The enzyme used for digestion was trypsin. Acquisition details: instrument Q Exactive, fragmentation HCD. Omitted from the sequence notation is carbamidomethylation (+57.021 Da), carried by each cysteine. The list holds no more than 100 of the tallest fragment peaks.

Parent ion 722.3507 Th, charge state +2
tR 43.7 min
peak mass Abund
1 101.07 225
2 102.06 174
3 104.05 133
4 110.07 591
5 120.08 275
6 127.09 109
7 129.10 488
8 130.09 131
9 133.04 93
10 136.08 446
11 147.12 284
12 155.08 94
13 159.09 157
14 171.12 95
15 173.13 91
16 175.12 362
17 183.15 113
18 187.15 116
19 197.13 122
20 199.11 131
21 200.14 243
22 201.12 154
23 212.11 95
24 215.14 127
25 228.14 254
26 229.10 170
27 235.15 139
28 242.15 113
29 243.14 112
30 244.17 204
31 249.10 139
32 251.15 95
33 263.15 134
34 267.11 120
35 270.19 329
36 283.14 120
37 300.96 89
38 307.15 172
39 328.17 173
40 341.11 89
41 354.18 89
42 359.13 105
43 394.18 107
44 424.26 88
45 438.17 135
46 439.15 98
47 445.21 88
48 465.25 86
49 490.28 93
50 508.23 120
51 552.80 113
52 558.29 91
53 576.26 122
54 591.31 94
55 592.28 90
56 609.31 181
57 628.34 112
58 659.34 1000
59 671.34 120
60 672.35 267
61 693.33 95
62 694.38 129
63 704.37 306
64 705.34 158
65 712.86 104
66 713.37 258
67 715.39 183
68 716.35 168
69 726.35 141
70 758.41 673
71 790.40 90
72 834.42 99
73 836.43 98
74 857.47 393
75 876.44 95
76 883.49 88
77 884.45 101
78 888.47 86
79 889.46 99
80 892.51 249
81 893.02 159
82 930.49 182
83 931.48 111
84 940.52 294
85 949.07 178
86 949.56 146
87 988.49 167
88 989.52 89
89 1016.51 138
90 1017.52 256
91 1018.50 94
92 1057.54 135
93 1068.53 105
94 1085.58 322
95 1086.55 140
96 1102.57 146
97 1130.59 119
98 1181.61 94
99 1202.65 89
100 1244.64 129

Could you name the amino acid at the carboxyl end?
That is arginine (R).

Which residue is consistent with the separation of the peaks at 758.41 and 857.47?
The interval measures 99.06 and matches valine (V), residue mass 99.07.

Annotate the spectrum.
{"659.34": "y5", "758.41": "y6", "857.47": "y7", "175.12": "y1", "1085.58": "y9", "102.06": "a1", "328.17": "int. PMV", "438.17": "b4-H2O", "104.05": "M immonium", "1068.53": "y9-NH3", "359.13": "b3", "439.15": "b4-NH3", "133.04": "C(cam) immonium", "341.11": "b3-H2O"}

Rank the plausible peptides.
EDNPMVVPLCNR 99%